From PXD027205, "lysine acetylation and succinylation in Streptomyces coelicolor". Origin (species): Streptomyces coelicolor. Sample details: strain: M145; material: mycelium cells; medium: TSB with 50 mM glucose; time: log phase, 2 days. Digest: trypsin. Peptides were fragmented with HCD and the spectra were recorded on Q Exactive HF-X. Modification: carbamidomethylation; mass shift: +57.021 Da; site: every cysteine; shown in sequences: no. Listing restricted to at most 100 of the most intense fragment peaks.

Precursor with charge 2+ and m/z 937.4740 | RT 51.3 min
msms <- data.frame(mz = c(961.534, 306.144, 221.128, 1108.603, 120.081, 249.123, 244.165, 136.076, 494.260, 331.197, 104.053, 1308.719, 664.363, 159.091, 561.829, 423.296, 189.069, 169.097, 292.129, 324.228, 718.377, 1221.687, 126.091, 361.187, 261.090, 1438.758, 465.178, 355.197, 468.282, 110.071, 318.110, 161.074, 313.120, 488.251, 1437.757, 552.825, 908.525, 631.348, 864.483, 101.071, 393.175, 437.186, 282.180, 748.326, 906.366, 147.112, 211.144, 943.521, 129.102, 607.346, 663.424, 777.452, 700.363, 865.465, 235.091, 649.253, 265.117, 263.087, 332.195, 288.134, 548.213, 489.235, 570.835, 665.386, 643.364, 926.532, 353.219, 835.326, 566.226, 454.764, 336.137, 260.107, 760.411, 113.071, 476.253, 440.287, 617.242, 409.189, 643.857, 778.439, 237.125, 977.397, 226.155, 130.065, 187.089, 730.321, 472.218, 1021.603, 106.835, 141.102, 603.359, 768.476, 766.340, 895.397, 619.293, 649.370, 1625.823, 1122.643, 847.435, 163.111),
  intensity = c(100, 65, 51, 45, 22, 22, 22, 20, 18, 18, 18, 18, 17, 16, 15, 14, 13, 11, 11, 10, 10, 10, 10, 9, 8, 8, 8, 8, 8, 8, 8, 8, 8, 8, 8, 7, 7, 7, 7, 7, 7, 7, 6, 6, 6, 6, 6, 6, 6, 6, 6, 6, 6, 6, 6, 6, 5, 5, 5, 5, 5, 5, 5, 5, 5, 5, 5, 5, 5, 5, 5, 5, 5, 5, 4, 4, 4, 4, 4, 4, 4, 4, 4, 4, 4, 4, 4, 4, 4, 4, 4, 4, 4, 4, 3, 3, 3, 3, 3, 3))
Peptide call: TFGMESLFPSLGIYSPK (near certain, 99%)
Error: +0.1 ppm
Matched intensity: 64%
Bond coverage: 15 of 16
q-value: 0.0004
Observed mass: 1872.933 Da
Residues whose order the peaks leave open: T1-F2
Labelled peaks: 104.053 = imm. M, 120.081 = imm. F, 129.102 = y1-H2O, 136.076 = imm. Y, 147.112 = y1, 161.074 = int GM-CO, 189.069 = int GM, 221.128 = a2, 226.155 = y2-H2O, 244.165 = y2, 249.123 = b2, 261.090 = int ME, 288.134 = b3-H2O, 306.144 = b3, 318.110 = int GME, 331.197 = y3, 336.137 = int FGM, 355.197 = int PSLG, 409.189 = a4, 437.186 = b4, 465.178 = int FGME, 468.282 = int PSLGI, 476.253 = y4-H2O, 494.260 = y4, 548.213 = b5-H2O, 566.226 = b5, 607.346 = y5, 631.348 = int PSLGIY, 664.363 = y6, 748.326 = b7-H2O, 766.340 = b7, 777.452 = y7, 864.483 = y8, 895.397 = b8-H2O, 943.521 = y9-H2O, 961.534 = y9, 1108.603 = y10, 1221.687 = y11, 1308.719 = y12, 1437.757 = y13, 1438.758 = y13 iso1, 1625.823 = y15